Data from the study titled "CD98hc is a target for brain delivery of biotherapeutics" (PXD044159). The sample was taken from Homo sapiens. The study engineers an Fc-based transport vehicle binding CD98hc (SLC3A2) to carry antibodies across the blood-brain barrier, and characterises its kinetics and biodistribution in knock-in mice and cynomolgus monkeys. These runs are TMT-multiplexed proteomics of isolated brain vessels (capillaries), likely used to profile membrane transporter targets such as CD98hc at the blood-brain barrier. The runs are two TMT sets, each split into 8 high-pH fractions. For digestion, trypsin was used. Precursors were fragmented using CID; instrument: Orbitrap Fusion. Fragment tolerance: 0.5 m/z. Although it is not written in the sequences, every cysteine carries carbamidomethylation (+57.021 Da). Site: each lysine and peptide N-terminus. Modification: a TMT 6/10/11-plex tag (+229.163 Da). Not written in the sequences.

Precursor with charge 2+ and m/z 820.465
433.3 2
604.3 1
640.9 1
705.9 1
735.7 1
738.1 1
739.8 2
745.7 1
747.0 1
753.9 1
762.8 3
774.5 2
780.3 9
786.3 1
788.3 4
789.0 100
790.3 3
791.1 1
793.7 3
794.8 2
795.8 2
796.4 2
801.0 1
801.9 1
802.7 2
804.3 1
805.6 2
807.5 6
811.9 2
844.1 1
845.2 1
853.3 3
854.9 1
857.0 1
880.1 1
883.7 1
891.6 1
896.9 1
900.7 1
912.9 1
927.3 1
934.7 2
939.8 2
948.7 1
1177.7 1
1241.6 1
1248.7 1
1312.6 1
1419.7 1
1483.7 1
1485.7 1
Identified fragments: none
Possible sequences:
#1 VAGM[+15.9949]LQSFQGK (fairly high)
Mods: oxidation on M4 | Elemental formula: C67[13C]8H124N16[15N]2O20S | Monoisotopic mass: 1638.9169 Da | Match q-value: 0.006 | Protein's organism: Homo sapiens | Residues the ladder does not order: V1-K11